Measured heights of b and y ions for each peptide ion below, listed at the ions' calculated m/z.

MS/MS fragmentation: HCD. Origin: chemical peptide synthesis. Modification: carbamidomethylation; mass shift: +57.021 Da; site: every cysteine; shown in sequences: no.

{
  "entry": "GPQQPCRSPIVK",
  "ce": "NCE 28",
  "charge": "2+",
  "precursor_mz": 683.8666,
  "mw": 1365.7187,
  "masses": [147.113, 246.181, 411.199, 504.738, 561.280, 610.814, 655.356, 911.415, 956.535, 1121.552, 1220.620],
  "heights": [62.9, 51.4, 45.2, 28.7, 67.5, 100.0, 19.1, 23.6, 89.2, 60.6, 50.4],
  "annotation": ["y1", "y2", "b4", "b9(2+)", "b10(2+)", "b11(2+)", "y11(2+)", "b8", "y8", "b10", "b11"]
}

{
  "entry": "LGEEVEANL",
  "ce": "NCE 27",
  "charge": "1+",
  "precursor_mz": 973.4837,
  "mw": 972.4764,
  "masses": [300.155, 429.198, 528.266, 545.293, 657.309, 728.346, 842.389],
  "heights": [44.7, 100.0, 66.4, 17.6, 61.0, 85.3, 26.4],
  "annotation": ["b3", "b4", "b5", "y5", "b6", "b7", "b8"]
}

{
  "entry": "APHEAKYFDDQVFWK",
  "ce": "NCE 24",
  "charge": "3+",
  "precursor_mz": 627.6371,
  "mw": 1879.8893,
  "masses": [147.113, 169.097, 306.156, 317.669, 333.192, 399.201, 411.711, 435.199, 472.735, 480.261, 506.236, 530.248, 542.759, 579.329, 587.762, 624.290, 634.331, 651.791, 688.338, 701.325, 707.388, 723.856, 774.859, 788.378, 797.394, 822.414, 856.907, 867.899, 905.433, 937.441, 944.462, 1059.489, 1084.510, 1247.573, 1302.575, 1401.643, 1446.705],
  "heights": [34.2, 31.9, 20.2, 3.1, 33.7, 9.4, 1.0, 11.9, 18.1, 29.9, 6.5, 16.6, 4.8, 14.2, 16.1, 6.4, 10.8, 15.5, 6.6, 24.8, 20.1, 25.4, 19.5, 45.6, 5.1, 26.7, 100.0, 8.5, 5.4, 31.3, 2.9, 1.2, 15.5, 6.4, 0.9, 1.4, 1.5],
  "annotation": ["y1", "b2", "b3", "b6(2+)", "y2", "b7(2+)", "y6(2+)", "b4", "b8(2+)", "y3", "b5", "b9(2+)", "y8(2+)", "y4", "b10(2+)", "y9(2+)", "b6", "b11(2+)", "y10(2+)", "b12(2+)", "y5", "y11(2+)", "b13(2+)", "y12(2+)", "b7", "y6", "y13(2+)", "b14(2+)", "y14(2+)", "y7", "b8", "b9", "y8", "y9", "b11", "b12", "y11"]
}

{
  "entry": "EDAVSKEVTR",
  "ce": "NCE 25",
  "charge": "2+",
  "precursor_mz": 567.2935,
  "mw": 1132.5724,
  "masses": [175.119, 245.077, 276.167, 316.114, 360.206, 375.235, 409.740, 415.182, 445.259, 502.214, 502.772, 504.278, 632.373, 719.405, 818.473, 858.420, 889.510, 959.468],
  "heights": [11.3, 13.2, 4.5, 42.9, 7.9, 11.2, 7.0, 16.2, 98.4, 5.2, 27.0, 21.9, 16.9, 100.0, 22.7, 4.2, 11.3, 4.1],
  "annotation": ["y1", "b2", "y2", "b3", "y6(2+)", "y3", "y7(2+)", "b4", "y8(2+)", "b5", "y9(2+)", "y4", "y5", "y6", "y7", "b8", "y8", "b9"]
}